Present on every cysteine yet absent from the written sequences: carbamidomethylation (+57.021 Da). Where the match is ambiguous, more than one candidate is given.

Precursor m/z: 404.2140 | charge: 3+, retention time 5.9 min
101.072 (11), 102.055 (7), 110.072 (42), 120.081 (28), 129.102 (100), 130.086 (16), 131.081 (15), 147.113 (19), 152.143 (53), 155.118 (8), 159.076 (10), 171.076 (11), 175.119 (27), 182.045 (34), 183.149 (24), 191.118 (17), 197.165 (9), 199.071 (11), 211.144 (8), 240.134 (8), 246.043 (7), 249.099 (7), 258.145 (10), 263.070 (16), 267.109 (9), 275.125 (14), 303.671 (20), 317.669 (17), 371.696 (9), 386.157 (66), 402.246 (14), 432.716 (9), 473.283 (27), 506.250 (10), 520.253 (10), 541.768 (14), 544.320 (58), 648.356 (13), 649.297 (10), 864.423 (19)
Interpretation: KAFSKENMQK
Certainty: near certain
Competing matches: n/a
Theoretical neutral mass: 1209.6176 Da; Share of listed intensity explained: 39%; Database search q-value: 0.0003; Observed mass: 1209.620 Da; Residues whose order the peaks leave open: S4-K5, N7-Q9
Assignments:
101.072	Q immonium
102.055	E immonium
120.081	F immonium
129.102	y1-H2O
130.086	y1-NH3
147.113	y1
258.145	y2-NH3
432.716	y7++
506.250	y8++
520.253	y4
541.768	y9++
544.320	b5-H2O
649.297	y5
864.423	y7

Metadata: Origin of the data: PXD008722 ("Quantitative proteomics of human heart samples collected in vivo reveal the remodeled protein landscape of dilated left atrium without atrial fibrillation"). The sample under study is from Homo sapiens. The sample: material: right atrium biopsy; clinical group: mitral valve regurgitation; fraction: 6. Protein digestion was performed with trypsin. Acquired on Q Exactive with HCD.